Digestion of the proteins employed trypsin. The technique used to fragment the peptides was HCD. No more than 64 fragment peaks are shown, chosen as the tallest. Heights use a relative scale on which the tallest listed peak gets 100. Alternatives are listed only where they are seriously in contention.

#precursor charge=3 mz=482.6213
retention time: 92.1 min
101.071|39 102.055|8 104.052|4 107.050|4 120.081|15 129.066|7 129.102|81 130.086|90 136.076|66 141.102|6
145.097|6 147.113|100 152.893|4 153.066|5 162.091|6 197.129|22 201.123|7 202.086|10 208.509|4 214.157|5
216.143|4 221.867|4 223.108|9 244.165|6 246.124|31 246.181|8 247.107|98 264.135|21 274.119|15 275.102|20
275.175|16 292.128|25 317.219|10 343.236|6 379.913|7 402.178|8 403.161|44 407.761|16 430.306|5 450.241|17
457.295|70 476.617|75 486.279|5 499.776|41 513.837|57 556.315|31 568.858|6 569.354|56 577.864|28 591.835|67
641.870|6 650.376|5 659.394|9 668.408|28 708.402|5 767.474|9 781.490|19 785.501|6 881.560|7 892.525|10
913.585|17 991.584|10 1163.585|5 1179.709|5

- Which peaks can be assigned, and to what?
  147.113,y1 +K
246.181,y2 +V
317.219,y3 +A
430.306,y4 +I
343.236,y6(2+) +RV
407.761,y7(2+) +E
913.585,y8 +V
457.295,y8(2+)
513.837,y9(2+) +I
577.864,y10(2+) +Q
659.394,y11(2+) +Y
292.128,b2 +QY
650.376,b11(2+)
129.102,y1-H2O
130.086,y1-NH3
568.858,y10-H2O(2+)
569.354,y10-NH3(2+)
274.119,b2-H2O
275.102,b2-NH3
402.178,b3-H2O
403.161,b3-NH3
450.241,b7-H2O(2+)
499.776,b8-H2O(2+)
556.315,b9-H2O(2+)
591.835,b10-H2O(2+)
101.071,a1
264.135,a2
476.617,prec-H2O(3+)
102.055,E immonium
136.076,Y immonium

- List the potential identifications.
  QYQIVERVIAVK
P(correct): 0.99
Not ruled out: -

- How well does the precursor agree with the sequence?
  That is an error of +1.3 ppm, since the calculated m/z is 482.6207.

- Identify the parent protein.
  Chromodomain-helicase-DNA-binding protein 2 (CHD2, O14647), residues 376 to 387.

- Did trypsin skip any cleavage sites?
  1, after R7.